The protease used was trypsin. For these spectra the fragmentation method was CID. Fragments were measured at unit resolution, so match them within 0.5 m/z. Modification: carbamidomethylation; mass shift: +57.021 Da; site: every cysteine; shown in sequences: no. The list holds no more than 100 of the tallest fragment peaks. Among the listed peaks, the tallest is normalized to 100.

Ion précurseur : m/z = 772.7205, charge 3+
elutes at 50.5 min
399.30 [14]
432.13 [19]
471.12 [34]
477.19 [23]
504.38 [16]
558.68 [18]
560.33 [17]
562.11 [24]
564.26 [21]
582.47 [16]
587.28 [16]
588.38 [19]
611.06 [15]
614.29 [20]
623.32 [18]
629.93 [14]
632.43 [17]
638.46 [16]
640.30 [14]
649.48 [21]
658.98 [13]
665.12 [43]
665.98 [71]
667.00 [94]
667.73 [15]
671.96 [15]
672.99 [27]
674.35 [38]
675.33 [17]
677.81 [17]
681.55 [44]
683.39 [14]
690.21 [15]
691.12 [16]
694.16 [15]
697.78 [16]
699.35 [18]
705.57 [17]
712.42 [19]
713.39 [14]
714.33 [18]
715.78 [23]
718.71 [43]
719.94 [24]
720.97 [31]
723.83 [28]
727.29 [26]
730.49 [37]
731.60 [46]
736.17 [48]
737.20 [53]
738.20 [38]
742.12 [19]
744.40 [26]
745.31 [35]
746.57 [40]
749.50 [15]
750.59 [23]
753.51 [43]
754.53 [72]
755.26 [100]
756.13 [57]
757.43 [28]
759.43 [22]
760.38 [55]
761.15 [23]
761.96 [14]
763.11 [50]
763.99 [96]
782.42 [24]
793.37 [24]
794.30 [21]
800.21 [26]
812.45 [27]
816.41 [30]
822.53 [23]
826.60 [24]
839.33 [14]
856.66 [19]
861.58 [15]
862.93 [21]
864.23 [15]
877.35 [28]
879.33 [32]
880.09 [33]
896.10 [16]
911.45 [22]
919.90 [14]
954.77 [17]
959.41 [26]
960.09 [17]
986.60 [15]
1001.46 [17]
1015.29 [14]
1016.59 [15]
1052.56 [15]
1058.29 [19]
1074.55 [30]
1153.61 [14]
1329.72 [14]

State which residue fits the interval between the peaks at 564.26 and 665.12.
The two peaks differ by 100.86; this matches threonine (T), residue mass 101.05.

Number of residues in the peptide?
Number of residues: 23.

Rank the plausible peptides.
{"VTVVCPGPIETPVSSGATSSSQR": "near certain"}

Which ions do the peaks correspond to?
477.19	y4
564.26	y5
582.47	y12^2
665.12	y6
718.71	b14^2
736.17	y7
753.51	b15-H2O^2 or y15^2
826.60	b17^2
879.33	y18^2
880.09	y9
959.41	y19^2
1058.29	y21^2

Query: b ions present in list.
b14 and b17.